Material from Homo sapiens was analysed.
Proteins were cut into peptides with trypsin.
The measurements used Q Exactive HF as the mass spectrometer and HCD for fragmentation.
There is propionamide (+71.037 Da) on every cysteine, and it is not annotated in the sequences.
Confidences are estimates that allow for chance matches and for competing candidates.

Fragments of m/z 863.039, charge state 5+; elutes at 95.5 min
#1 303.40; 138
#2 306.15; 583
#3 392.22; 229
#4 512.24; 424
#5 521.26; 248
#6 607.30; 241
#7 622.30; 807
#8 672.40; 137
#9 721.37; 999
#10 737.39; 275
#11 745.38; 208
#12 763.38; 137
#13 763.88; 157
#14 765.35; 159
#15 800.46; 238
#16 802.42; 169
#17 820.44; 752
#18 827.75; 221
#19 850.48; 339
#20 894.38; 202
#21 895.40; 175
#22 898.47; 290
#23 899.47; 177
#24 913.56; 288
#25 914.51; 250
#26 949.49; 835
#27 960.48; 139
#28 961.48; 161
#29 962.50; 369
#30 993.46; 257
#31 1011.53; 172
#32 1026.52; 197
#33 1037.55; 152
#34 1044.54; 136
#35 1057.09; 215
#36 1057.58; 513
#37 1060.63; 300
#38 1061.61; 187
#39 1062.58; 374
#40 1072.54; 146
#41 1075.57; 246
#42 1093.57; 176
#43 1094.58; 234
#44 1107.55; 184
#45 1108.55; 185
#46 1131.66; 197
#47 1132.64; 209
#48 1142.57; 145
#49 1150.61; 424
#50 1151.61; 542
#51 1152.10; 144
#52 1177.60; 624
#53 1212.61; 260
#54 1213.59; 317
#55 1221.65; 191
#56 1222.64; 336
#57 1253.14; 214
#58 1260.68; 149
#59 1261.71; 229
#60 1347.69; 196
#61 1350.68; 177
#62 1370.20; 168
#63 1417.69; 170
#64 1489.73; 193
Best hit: SFAMSAVITEGVKPTLSELEKFEDQPEGIDLEVVTESTGK (0.90)
Chemical formula: C189H304N44O68S; From protein: Transcription elongation factor SPT5 (SUPT5H, O00267); Taxon: Homo sapiens; Neutral mass: 4310.159 Da
Labelled peaks:
#1 303.40; 138 n/a
#2 306.15; 583 b3
#3 392.22; 229 y4
#4 512.24; 424 PEGID internal
#5 521.26; 248 y5
#6 607.30; 241 n/a
#7 622.30; 807 y6
#8 672.40; 137 n/a
#9 721.37; 999 y7
#10 737.39; 275 n/a
#11 745.38; 208 n/a
#12 763.38; 137 n/a
#13 763.88; 157 n/a
#14 765.35; 159 n/a
#15 800.46; 238 n/a
#16 802.42; 169 y8-H2O
#17 820.44; 752 y8
#18 827.75; 221 n/a
#19 850.48; 339 n/a
#20 894.38; 202 n/a
#21 895.40; 175 n/a
#22 898.47; 290 n/a
#23 899.47; 177 n/a
#24 913.56; 288 n/a
#25 914.51; 250 n/a
#26 949.49; 835 y9
#27 960.48; 139 n/a
#28 961.48; 161 n/a
#29 962.50; 369 n/a
#30 993.46; 257 n/a
#31 1011.53; 172 n/a
#32 1026.52; 197 n/a
#33 1037.55; 152 n/a
#34 1044.54; 136 n/a
#35 1057.09; 215 n/a
#36 1057.58; 513 n/a
#37 1060.63; 300 n/a
#38 1061.61; 187 n/a
#39 1062.58; 374 y10
#40 1072.54; 146 n/a
#41 1075.57; 246 n/a
#42 1093.57; 176 n/a
#43 1094.58; 234 n/a
#44 1107.55; 184 n/a
#45 1108.55; 185 n/a
#46 1131.66; 197 n/a
#47 1132.64; 209 n/a
#48 1142.57; 145 n/a
#49 1150.61; 424 n/a
#50 1151.61; 542 n/a
#51 1152.10; 144 n/a
#52 1177.60; 624 y11
#53 1212.61; 260 n/a
#54 1213.59; 317 n/a
#55 1221.65; 191 n/a
#56 1222.64; 336 n/a
#57 1253.14; 214 n/a
#58 1260.68; 149 n/a
#59 1261.71; 229 n/a
#60 1347.69; 196 y13
#61 1350.68; 177 n/a
#62 1370.20; 168 n/a
#63 1417.69; 170 n/a
#64 1489.73; 193 n/a